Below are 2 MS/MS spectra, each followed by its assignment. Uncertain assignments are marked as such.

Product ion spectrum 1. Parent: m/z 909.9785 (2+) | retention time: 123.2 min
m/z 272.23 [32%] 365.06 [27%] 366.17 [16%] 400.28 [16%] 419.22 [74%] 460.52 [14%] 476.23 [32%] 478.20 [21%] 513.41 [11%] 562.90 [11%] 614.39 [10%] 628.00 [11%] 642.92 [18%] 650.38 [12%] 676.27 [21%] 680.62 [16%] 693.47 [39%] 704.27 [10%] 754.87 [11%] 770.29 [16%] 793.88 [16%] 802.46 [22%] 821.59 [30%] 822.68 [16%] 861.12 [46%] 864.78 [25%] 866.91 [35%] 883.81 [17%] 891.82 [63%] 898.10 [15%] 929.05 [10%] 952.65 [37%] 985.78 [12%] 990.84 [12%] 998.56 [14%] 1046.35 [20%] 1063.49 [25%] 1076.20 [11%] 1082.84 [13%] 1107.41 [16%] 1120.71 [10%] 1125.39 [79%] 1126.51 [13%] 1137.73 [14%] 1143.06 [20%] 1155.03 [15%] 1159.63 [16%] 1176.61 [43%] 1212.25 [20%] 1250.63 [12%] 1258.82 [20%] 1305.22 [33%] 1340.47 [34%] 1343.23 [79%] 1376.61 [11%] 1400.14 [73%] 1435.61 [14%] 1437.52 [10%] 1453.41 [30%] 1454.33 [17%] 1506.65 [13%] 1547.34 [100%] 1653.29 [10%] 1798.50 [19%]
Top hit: TLQGLEIELQSQLSMK selected as M+1
Match confidence: 65%
Other contenders: TLQ[Deamidated]GLEIELQSQLSMK, 20%
Either deamidation, or the instrument picked a heavier isotope.
Peak annotations (best match):
m/z 272.23 [32%](n/a) 365.06 [27%](y3) 366.17 [16%](n/a) 400.28 [16%](b4) 419.22 [74%](n/a) 460.52 [14%](n/a) 476.23 [32%](n/a) 478.20 [21%](y4) 513.41 [11%](b5) 562.90 [11%](n/a) 614.39 [10%](a6) 628.00 [11%](n/a) 642.92 [18%](n/a) 650.38 [12%](n/a) 676.27 [21%](y6-NH3) 680.62 [16%](n/a) 693.47 [39%](y6) 704.27 [10%](n/a) 754.87 [11%](n/a) 770.29 [16%](n/a) 793.88 [16%](n/a) 802.46 [22%](y14^2) 821.59 [30%](y7) 822.68 [16%](y7+i) 861.12 [46%](n/a) 864.78 [25%](n/a) 866.91 [35%](n/a) 883.81 [17%](n/a) 891.82 [63%](n/a) 898.10 [15%](n/a) 929.05 [10%](n/a) 952.65 [37%](n/a) 985.78 [12%](n/a) 990.84 [12%](n/a) 998.56 [14%](n/a) 1046.35 [20%](y9-NH3) 1063.49 [25%](y9) 1076.20 [11%](n/a) 1082.84 [13%](n/a) 1107.41 [16%](b10-H2O) 1120.71 [10%](n/a) 1125.39 [79%](b10) 1126.51 [13%](b10+i) 1137.73 [14%](n/a) 1143.06 [20%](n/a) 1155.03 [15%](n/a) 1159.63 [16%](n/a) 1176.61 [43%](y10) 1212.25 [20%](n/a) 1250.63 [12%](n/a) 1258.82 [20%](n/a) 1305.22 [33%](n/a) 1340.47 [34%](b12) 1343.23 [79%](n/a) 1376.61 [11%](n/a) 1400.14 [73%](n/a) 1435.61 [14%](b13-H2O) 1437.52 [10%](n/a) 1453.41 [30%](n/a) 1454.33 [17%](n/a) 1506.65 [13%](n/a) 1547.34 [100%](n/a) 1653.29 [10%](n/a) 1798.50 [19%](n/a)

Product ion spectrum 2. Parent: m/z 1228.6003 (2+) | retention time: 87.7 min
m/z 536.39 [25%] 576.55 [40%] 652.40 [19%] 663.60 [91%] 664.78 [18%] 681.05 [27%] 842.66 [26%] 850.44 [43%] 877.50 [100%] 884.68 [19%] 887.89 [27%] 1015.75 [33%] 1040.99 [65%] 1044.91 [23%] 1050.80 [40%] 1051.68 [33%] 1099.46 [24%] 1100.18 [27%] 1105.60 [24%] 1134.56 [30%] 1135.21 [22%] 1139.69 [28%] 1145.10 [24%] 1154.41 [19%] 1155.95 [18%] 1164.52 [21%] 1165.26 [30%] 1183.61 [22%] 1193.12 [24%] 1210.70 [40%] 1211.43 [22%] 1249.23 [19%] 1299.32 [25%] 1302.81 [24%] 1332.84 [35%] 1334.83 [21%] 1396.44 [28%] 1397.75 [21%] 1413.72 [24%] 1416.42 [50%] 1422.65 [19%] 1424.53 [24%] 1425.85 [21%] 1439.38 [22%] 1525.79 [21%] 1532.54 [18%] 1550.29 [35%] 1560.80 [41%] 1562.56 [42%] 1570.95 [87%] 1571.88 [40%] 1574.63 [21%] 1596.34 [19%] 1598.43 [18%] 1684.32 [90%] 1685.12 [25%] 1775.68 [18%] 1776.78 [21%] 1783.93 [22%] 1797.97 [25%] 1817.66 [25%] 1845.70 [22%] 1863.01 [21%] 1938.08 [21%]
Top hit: VASTENGIIFGN[Deamidated]IVYDVSGAASDR
Match confidence: 65%
Other contenders: VASTEN[Deamidated]GIIFGNIVYDVSGAASDR, 15%
Same sequence; the site is what is uncertain.
Peak annotations (best match):
m/z 536.39 [25%](n/a) 576.55 [40%](y6) 652.40 [19%](n/a) 663.60 [91%](y7) 664.78 [18%](y7+i) 681.05 [27%](n/a) 842.66 [26%](n/a) 850.44 [43%](n/a) 877.50 [100%](y9) 884.68 [19%](n/a) 887.89 [27%](n/a) 1015.75 [33%](b10-NH3) 1040.99 [65%](n/a) 1044.91 [23%](n/a) 1050.80 [40%](n/a) 1051.68 [33%](n/a) 1099.46 [24%](n/a) 1100.18 [27%](y21^2) 1105.60 [24%](n/a) 1134.56 [30%](n/a) 1135.21 [22%](n/a) 1139.69 [28%](y11) 1145.10 [24%](n/a) 1154.41 [19%](n/a) 1155.95 [18%](n/a) 1164.52 [21%](n/a) 1165.26 [30%](n/a) 1183.61 [22%](n/a) 1193.12 [24%](n/a) 1210.70 [40%](n/a) 1211.43 [22%](n/a) 1249.23 [19%](n/a) 1299.32 [25%](n/a) 1302.81 [24%](n/a) 1332.84 [35%](n/a) 1334.83 [21%](n/a) 1396.44 [28%](n/a) 1397.75 [21%](n/a) 1413.72 [24%](n/a) 1416.42 [50%](n/a) 1422.65 [19%](n/a) 1424.53 [24%](n/a) 1425.85 [21%](n/a) 1439.38 [22%](n/a) 1525.79 [21%](n/a) 1532.54 [18%](n/a) 1550.29 [35%](n/a) 1560.80 [41%](n/a) 1562.56 [42%](n/a) 1570.95 [87%](n/a) 1571.88 [40%](y15) 1574.63 [21%](n/a) 1596.34 [19%](n/a) 1598.43 [18%](n/a) 1684.32 [90%](n/a) 1685.12 [25%](n/a) 1775.68 [18%](n/a) 1776.78 [21%](n/a) 1783.93 [22%](n/a) 1797.97 [25%](y17) 1817.66 [25%](n/a) 1845.70 [22%](n/a) 1863.01 [21%](b18-H2O) 1938.08 [21%](b19)

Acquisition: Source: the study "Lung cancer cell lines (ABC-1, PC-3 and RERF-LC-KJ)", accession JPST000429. The analysed material came from Homo sapiens. Proteins were digested with trypsin. Setup: LTQ Orbitrap, CID. Expect fragment mass errors of up to 0.5 m/z.